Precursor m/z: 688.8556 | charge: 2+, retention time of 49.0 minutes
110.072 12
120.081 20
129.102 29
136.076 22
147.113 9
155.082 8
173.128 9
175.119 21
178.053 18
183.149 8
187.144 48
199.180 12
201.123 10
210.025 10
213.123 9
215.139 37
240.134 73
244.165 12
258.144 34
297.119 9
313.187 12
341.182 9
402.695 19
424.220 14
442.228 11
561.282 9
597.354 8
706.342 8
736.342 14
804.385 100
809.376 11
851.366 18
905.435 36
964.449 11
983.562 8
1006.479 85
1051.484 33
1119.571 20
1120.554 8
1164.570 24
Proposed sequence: GSIITTPC[+57.0215]VIC[+57.0215]R (probable, 90%)
PTMs: carbamidomethylation on C8 and carbamidomethylation on C11; Chemical formula: C57H101N17O18S2; Calculated mass: 1375.6952 Da; Mass error: +1.1 ppm; Explained intensity: 57%; From protein: DnaJ heat shock protein family (Hsp40) member A3 (DNAJA3, A0ABI7WH61); Precursor neutral mass: 1375.697 Da; Order taken from the database: G1-I3, P7-C11
Interpreted peaks:
  173.128 internal-SI-CO
  175.119 y1
  187.144 internal-IT-CO
  201.123 internal-SI
  215.139 internal-IT
  240.134 b3-H2O
  258.144 b3
  402.695 y6 2+
  804.385 y6
  905.435 y7
  1006.479 y8
  1119.571 y9

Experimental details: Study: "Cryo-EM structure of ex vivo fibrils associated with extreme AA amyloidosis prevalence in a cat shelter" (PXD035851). The sample under study is from Felis catus. AA amyloid fibrils were extracted post-mortem from the kidney of a domestic short hair cat that died of renal failure in a shelter with high AA amyloidosis prevalence. The fibril extract was analysed by cryo-EM for structure and by LC-MS/MS to identify the fibril protein (serum amyloid A). There is a single proteomics run and no comparison groups. Enzyme: trypsin. Fragmentation: HCD; instrument: Q Exactive.